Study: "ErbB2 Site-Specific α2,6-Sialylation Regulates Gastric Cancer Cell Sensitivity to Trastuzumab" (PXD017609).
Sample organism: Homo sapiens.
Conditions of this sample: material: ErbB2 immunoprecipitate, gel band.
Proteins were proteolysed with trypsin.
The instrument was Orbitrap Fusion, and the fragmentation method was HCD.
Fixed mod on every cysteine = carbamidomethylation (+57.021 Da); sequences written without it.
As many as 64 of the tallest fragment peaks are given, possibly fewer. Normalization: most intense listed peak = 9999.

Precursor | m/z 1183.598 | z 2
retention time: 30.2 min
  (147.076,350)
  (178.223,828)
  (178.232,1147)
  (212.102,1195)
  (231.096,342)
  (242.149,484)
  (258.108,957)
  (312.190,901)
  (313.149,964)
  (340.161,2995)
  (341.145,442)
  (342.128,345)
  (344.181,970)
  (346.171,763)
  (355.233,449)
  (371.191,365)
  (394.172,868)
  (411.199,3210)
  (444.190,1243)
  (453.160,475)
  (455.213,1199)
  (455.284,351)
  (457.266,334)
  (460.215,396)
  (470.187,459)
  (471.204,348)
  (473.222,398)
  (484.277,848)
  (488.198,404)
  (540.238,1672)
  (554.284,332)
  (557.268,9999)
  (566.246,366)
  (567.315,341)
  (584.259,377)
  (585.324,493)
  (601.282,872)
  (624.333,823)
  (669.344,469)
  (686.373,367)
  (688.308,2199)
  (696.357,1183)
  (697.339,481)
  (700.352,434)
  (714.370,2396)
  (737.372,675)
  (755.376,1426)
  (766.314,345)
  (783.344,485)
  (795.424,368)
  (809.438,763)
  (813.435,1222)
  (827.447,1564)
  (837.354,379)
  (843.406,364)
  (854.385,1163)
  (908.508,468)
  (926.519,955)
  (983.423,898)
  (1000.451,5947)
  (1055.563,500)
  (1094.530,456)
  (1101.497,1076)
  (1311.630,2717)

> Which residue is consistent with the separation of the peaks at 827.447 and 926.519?
With a residue mass of 99.068, valine (V) matches the gap of 99.072.

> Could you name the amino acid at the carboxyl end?
Q (glutamine).

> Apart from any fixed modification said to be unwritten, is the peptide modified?
Nope.

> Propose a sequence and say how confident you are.
LLQETELVEPLTPSGAMPNQAQ
Conf.: near certain, 99%

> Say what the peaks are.
  557.268 y(5)+
  1000.451 y(10)+
  411.199 internal-PNQA
  340.161 internal-PNQ
  1311.630 y(13)+
  714.370 b(6)+
  688.308 y(6)+
  540.238 y(5)-NH3+
  827.447 b(7)+
  444.190 internal-PSGAM
  212.102 internal-PN
  696.357 b(6)-H2O+
  1101.497 y(11)+
  344.181 internal-TEL
  313.149 internal-PSGA
  258.108 internal-QE
  926.519 b(8)+
  312.190 internal-PLT
  983.423 y(10)-NH3+
  484.277 b(4)+
  346.171 y(3)+
  809.438 b(7)-H2O+
  1055.563 b(9)+
  585.324 b(5)+
  242.149 internal-LQ
  697.339 b(6)-NH3+
  908.508 b(8)-H2O+
  355.233 b(3)+
  488.198 internal-QETE
  473.222 internal-ETEL
  460.215 y(4)+
  686.373 a(6)+
  371.191 internal-LQE
  147.076 y(1)+
  471.204 internal-MPNQ
  231.096 internal-ET
  567.315 b(5)-H2O+

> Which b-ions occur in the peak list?
b3, b4, b5, b6, b7, b8 and b9.

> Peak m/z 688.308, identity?
The m/z 688.308 peak is y(6)+, meaning the last 6 residues (MPNQAQ), charge 1+.

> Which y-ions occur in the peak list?
y1, y3, y4, y5, y6, y10, y11 and y13.